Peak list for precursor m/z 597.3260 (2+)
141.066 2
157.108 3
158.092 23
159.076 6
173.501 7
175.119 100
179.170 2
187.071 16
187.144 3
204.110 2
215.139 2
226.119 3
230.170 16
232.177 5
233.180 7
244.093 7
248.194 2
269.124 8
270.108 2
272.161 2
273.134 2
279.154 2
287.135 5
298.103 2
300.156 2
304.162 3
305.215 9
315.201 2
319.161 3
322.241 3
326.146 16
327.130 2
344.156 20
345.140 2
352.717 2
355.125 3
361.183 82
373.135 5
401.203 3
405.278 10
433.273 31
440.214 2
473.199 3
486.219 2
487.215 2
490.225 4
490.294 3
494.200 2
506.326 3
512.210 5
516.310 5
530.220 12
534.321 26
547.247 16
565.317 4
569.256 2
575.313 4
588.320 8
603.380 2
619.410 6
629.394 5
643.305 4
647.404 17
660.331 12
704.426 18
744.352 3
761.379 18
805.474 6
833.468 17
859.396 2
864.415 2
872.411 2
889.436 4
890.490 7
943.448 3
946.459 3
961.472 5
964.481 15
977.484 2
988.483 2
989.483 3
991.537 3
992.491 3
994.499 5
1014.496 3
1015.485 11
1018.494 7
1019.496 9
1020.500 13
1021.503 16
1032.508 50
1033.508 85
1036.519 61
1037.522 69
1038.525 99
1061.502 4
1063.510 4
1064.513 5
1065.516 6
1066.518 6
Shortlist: {"[TMTpro]-QTLGEGER": "high, 99%"}
Modified residues: a TMTpro tag on the N-terminus
Precursor mass error: +0.2 ppm
Bond coverage: 7 of 7
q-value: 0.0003
Residues the ladder does not order: none
Fragment assignments: 157.108 y1-H2O, 158.092 y1-NH3, 175.119 y1, 244.093 internal GEG, 272.161 internal TLG, 287.135 y2-NH3, 300.156 internal LGE, 304.162 y2, 305.215 whole tag, 344.156 y3-NH3, 361.183 y3, 373.135 internal GEGE, 401.203 internal TLGE, 405.278 a1, 433.273 b1, 473.199 y4-NH3, 490.225 y4, 506.326 a2, 516.310 b2-H2O, 530.220 y5-NH3, 534.321 b2, 547.247 y5, 588.320 precursor-H2O^2+, 619.410 a3, 629.394 b3-H2O, 643.305 y6-NH3, 647.404 b3, 660.331 y6, 704.426 b4, 744.352 y7-NH3, 761.379 y7, 805.474 a5, 833.468 b5, 890.490 b6

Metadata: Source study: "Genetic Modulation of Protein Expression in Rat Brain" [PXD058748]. The sample comes from Rattus norvegicus. Sample details: material: whole brain. Digestion of the proteins employed trypsin. For these measurements the instrument was Orbitrap Fusion and fragmentation was done by HCD.